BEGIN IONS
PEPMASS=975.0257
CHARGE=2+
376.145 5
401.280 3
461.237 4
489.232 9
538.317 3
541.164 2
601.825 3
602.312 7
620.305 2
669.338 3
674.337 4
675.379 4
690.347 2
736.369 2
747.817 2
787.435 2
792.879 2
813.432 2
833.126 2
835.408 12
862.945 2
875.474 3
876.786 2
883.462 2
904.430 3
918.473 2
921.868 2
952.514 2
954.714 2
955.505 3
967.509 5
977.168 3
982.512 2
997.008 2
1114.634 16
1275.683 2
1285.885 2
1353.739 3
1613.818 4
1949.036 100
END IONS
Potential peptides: {"[-17.0265]-QLVLTHC[+57.0215]PGNALFNLLR": 0.90}
Formula: C88H141N25O23S
Calculated mass: 1948.0353 Da
Bonds covered: 6 of 16
Taxon: Mus musculus
Order not shown by the fragments: Q1-L2, L4-T5, P8-N14, L15-R17
Fragment ions: p (1949.036) | y10 (1114.634) | b7 (835.408) | b6 (675.379) | b5 (538.317) | y3 (401.280) | y14^2+ (813.432) | y15^2+ (862.945)

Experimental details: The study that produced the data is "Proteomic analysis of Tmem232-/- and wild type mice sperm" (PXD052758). Sample: Mus musculus. Experimental condition: material: sperm from caudal epididymis; time: 8 weeks old; multiplexed genotypes: Tmem232 knockout and wild type. Enzyme: trypsin. Instrument for these spectra: timsTOF Pro. Processing: isotope clusters collapsed and converted to charge 1; other peaks left as measured.